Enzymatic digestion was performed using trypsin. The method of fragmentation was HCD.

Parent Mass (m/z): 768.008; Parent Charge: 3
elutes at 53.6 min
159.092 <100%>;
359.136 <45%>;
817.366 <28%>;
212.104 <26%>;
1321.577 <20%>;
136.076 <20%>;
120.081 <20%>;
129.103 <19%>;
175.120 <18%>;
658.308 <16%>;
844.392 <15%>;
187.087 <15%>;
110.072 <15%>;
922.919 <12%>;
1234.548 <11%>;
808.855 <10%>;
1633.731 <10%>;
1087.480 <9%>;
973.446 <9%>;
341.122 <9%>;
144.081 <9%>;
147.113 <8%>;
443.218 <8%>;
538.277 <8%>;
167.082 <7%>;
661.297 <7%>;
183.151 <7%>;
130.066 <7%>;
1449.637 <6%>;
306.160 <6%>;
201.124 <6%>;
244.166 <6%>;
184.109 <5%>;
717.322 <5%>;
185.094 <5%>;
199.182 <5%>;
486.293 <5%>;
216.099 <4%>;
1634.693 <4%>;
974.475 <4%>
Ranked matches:
#1 DGWVPNPSQSFNEWSQHMR | firm, 99%
Matched intensity: 77% | Backbone bonds with an ion: 13 of 18 | Residues whose order the peaks leave open: D1-W3, P5-N6, P7-S8, S15-Q16
Fragment matches: 110.072 [immonium H]; 120.081 [immonium F]; 159.092 [immonium W]; 167.082 [internal PS-18]; 175.120 [y1]; 184.109 [internal PN-28]; 185.094 [internal PS]; 212.104 [internal PN]; 216.099 [internal SQ]; 306.160 [y2]; 341.122 [b3-18]; 359.136 [b3]; 443.218 [y3]; 658.308 [y5]; 661.297 [y10^2]; 808.855 [y13-17^2]; 817.366 [y13^2]; 844.392 [y6]; 922.919 [y15^2]; 973.446 [y7]; 1087.480 [y8]; 1234.548 [y9]; 1321.577 [y10]; 1449.637 [y11]; 1633.731 [y13]